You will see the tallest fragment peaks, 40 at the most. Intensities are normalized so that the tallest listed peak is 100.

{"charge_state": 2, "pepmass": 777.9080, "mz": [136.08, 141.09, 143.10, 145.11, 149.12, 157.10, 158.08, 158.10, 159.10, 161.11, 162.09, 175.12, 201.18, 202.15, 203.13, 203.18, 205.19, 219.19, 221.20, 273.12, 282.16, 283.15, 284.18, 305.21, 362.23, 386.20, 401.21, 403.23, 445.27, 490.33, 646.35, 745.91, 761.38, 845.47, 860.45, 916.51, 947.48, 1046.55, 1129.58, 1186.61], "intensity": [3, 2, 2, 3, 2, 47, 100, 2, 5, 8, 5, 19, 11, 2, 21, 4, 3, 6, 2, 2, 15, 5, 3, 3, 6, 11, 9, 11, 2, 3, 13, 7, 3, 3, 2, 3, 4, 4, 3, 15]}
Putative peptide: (itraq8)-GM(ox)VSVDAITADR
Conf.: 0.90
Formula: C57[13C]7H111N18[15N]O23S | Monoisotopic mass: 1553.8026 Da | Precursor mass error: -0.7 ppm | Bonds covered: 7 of 11 | Protein: Uncharacterized protein (PTTT1_LOCUS8684, A0A8J9S1E6) | Location: 102-113 | Residues whose order the peaks leave open: A7-D11
Peak annotations:
175.12 → y1
646.35 → y6
745.91 → parent-CH4SO^2
362.23 → b1
947.48 → y9
1046.55 → y10
845.47 → b6-CH4SO
761.38 → y7
916.51 → b7-CH4SO
1129.58 → y11-CH4SO
273.12 → y2-NH3
445.27 → b2-CH4SO
860.45 → y8

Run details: Sample source (organism): Phaeodactylum tricornutum. Sample conditions: material: cells. Peptides were generated by digestion with trypsin. MS used: LTQ Orbitrap Velos.